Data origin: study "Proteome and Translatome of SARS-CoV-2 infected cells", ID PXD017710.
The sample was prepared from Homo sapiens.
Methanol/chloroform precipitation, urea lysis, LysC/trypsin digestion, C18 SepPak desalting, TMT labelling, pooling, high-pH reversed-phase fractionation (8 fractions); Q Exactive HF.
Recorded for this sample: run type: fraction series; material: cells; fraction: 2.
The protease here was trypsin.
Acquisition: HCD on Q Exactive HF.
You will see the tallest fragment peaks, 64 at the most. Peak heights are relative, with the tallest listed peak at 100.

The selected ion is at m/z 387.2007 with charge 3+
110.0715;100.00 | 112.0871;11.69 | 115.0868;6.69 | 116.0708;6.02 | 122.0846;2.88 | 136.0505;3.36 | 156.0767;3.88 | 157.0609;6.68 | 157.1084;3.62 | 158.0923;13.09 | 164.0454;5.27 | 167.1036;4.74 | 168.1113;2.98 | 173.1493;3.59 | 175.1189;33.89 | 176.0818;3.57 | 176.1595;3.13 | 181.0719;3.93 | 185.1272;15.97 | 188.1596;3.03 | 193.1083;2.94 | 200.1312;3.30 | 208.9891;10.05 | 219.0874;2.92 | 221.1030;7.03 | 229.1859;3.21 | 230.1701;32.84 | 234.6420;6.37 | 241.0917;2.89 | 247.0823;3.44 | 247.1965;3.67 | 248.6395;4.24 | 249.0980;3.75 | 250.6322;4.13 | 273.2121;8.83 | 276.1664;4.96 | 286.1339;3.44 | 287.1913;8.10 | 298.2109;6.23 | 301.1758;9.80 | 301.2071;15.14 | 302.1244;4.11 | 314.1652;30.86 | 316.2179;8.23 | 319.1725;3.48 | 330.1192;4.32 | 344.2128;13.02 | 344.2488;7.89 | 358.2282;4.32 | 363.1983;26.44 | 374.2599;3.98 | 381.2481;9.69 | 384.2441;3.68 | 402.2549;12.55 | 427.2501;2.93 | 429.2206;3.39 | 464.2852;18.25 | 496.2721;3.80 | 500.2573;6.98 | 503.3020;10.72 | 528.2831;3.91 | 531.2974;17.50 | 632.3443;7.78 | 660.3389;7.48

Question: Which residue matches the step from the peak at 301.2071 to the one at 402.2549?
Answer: Observed 101.0478, residue mass 101.0477, matched to threonine (T).

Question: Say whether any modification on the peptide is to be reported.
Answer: Yes, the peptide bears a TMT 6/10/11-plex tag on the N-terminus.

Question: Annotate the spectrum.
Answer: 175.1189 -> y1 +R; 276.1664 -> y2 +T; 363.1983 -> y3 +S; 500.2573 -> y4 +H; 250.6322 -> y4 2+; 301.2071 -> b1 +(+229.16)-A; 402.2549 -> b2 +T; 531.2974 -> b3 +E; 660.3389 -> b4 +E; 157.1084 -> y1-H2O; 158.0923 -> y1-NH3; 384.2441 -> b2-H2O; 273.2121 -> a1; 374.2599 -> a2; 503.3020 -> a3; 632.3443 -> a4; 110.0715 -> imm H; 112.0871 -> imm R-NH3; 230.1701 -> tag ion

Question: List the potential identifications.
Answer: (+229.16)-ATEEHSTR, 99%

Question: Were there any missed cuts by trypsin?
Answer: No missed sites.

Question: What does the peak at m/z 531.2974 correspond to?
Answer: The m/z 531.2974 peak is b3, meaning the first 3 residues (ATE), charge 1+.

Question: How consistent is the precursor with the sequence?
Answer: A theoretical m/z of 387.2017 puts the error at -2.5 ppm.